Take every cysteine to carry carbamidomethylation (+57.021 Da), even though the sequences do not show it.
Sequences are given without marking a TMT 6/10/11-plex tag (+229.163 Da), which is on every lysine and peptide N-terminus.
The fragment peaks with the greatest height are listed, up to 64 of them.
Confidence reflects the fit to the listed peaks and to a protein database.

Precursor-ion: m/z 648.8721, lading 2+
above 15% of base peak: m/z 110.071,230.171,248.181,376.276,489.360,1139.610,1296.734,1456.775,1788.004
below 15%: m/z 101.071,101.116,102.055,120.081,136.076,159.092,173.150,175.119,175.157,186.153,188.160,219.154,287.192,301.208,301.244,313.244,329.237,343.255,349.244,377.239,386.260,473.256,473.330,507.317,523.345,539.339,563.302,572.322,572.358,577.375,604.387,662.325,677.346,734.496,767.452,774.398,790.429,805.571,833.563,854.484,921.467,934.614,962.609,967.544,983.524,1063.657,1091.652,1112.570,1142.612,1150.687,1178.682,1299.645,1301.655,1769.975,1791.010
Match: GFENIMK, fairly confident
Modified residues: only the fixed ones; Formula: C53[13C]8H99N11[15N]2O15S; Theoretical neutral mass: 1295.7313 Da; Error: -1.3 ppm; Share of listed intensity explained: 36%; Bond coverage: 5 of 6; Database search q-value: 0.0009; From protein: Transmembrane protein 214 (TMEM214, Q6NUQ4)
Peak assignments:
376.276,y1 +K
507.317,y2 +M
287.192,b1 +G
563.302,b3 +FE
677.346,b4 +N
790.429,b5 +I
921.467,b6 +M
1296.734,precursor
102.055,immonium E
120.081,immonium F
230.171,whole tag

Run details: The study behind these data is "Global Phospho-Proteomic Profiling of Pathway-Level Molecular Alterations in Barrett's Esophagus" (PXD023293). Taxonomy: Homo sapiens. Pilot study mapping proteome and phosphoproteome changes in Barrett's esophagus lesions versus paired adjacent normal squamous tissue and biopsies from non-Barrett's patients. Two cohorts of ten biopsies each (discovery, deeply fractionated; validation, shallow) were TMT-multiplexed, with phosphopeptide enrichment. Conditions of this sample: material: esophageal biopsy; multiplexed: Barrett's esophagus, paired adjacent normal and non-Barrett's control biopsies. Protease: trypsin. The mass spectrometer was Q Exactive HF-X. The software merged each recognised isotope cluster into one peak at charge 1.